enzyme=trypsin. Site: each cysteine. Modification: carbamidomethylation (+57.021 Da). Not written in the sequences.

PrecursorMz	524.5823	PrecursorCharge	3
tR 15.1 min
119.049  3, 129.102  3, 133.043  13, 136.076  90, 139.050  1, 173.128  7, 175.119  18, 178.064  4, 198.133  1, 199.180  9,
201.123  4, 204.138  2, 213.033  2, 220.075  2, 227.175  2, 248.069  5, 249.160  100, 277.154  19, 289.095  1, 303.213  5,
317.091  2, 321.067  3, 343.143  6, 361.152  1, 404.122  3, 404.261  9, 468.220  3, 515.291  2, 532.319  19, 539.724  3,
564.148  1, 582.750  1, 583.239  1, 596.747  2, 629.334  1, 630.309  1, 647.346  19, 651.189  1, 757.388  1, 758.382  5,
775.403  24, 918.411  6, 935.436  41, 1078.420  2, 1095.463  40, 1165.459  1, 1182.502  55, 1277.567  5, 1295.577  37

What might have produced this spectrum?
YILSCCQDQTKR
Match probability: 99%

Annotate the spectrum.
133.043	imm(C(cam))
136.076	imm(Y)
173.128	int. LS-CO
175.119	y1
199.180	int. IL-CO
201.123	int. LS
220.075	int. SC-CO
227.175	int. IL
248.069	int. SC
249.160	a2
277.154	b2
289.095	int. CQ
303.213	y2
321.067	int. CC
343.143	int. LSC-H2O
361.152	int. LSC
404.122	int. CQD
404.261	y3
468.220	y7²⁺
515.291	y4-NH3
532.319	y4
539.724	y8-NH3²⁺
582.750	y9-H2O²⁺
583.239	y9-NH3²⁺
629.334	y5-H2O
647.346	y5
757.388	y6-H2O
758.382	y6-NH3
775.403	y6
918.411	y7-NH3
935.436	y7
1095.463	y8
1182.502	y9
1277.567	y10-H2O
1295.577	y10